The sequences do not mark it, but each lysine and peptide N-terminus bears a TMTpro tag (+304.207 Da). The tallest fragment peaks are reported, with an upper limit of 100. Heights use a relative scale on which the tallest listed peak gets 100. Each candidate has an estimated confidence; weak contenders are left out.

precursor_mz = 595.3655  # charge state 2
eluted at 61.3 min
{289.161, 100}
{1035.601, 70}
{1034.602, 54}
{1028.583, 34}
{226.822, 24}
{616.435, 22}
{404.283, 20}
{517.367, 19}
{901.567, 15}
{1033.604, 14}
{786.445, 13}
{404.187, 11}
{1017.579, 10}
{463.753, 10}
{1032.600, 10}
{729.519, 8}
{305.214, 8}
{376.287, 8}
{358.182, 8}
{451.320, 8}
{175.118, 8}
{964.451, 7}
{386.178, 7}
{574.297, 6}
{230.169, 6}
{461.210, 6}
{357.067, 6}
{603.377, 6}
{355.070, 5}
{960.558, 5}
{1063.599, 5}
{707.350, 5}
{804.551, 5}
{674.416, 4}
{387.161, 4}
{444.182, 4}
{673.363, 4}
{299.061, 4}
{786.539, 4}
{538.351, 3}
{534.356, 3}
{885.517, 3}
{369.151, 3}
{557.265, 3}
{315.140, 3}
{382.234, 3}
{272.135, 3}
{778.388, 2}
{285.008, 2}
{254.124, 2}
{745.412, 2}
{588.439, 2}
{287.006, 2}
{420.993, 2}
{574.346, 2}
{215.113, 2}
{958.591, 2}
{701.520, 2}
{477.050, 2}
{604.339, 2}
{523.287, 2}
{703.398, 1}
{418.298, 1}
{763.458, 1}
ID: VLVIGN(+0.98)GGR [0.99]
Elemental formula: C46[13C]7H93N13[15N]2O15
Calculated monoisotopic mass: 1188.7151 Da
Bond coverage: 8 of 8
Neutral mass: 1188.716 Da
Stretches of unproven order: none
Identified fragments: 289.161 [y3]; 616.435 [b3]; 404.283 [b1]; 517.367 [b2]; 901.567 [b6]; 786.445 [y8]; 404.187 [y4]; 729.519 [b4]; 305.214 [intact tag]; 376.287 [a1]; 175.118 [y1]; 386.178 [y4-H2O]; 574.297 [y6]; 461.210 [y5]; 387.161 [y4-NH3]; 444.182 [y5-NH3]; 673.363 [y7]; 786.539 [b5]; 557.265 [y6-NH3]; 272.135 [y3-NH3]; 588.439 [a3]; 215.113 [y2-NH3]; 958.591 [b7]; 701.520 [a4]

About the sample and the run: The proteins were cleaved with trypsin. Tandem mass spectra were obtained on Orbitrap Fusion Lumos.